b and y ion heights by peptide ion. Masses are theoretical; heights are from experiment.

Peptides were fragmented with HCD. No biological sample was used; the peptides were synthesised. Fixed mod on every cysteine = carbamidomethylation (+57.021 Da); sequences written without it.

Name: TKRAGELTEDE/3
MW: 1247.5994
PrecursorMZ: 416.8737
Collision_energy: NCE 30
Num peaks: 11
148.060 100 y1
263.087 32 y2
322.180 12 b6^2
378.722 38 b7^2
429.246 38 b8^2
493.767 16 b9^2
514.310 6 b5
551.280 29 b10^2
643.352 43 b6
756.436 30 b7
857.484 8 b8

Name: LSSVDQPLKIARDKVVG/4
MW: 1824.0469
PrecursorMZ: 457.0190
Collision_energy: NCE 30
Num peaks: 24
175.108 17 y2
201.123 25 b2
402.271 4 y4
429.264 4 y8^2
436.926 4 b12^3
480.284 14 y13^3
493.311 10 y9^2
513.307 25 y14^3
517.298 9 y5
542.318 34 y15^3
549.853 4 y10^2
571.328 45 y16^3
598.380 87 y11^2
654.885 4 b12^2
662.409 21 y12^2
673.399 5 y6
719.922 100 y13^2
744.436 8 y7
769.457 38 y14^2
812.973 13 y15^2
857.520 14 y8
985.615 8 y9
1098.699 3 y10
1195.752 6 y11

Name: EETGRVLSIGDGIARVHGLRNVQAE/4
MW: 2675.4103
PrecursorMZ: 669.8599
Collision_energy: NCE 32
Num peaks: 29
148.060 18 y1
219.098 7 y2
259.092 10 b2
545.629 2 y15^3
564.636 4 y16^3
573.263 2 b5
602.331 3 y17^3
631.341 1 y18^3
672.331 3 b6
675.373 8 y12^2
731.916 3 y13^2
744.405 2 b21^3
760.426 39 y14^2
773.100 7 y22^3
777.428 1 b22^3
785.415 3 b7
806.782 33 y23^3
817.940 27 y15^2
820.114 4 b23^3
827.450 1 b16^2
829.453 3 y7
843.793 4 b24^3
846.450 100 y16^2
849.797 6 y24^3
872.447 15 b8
886.474 3 y8
902.992 8 y17^2
946.508 15 y18^2
985.531 3 b9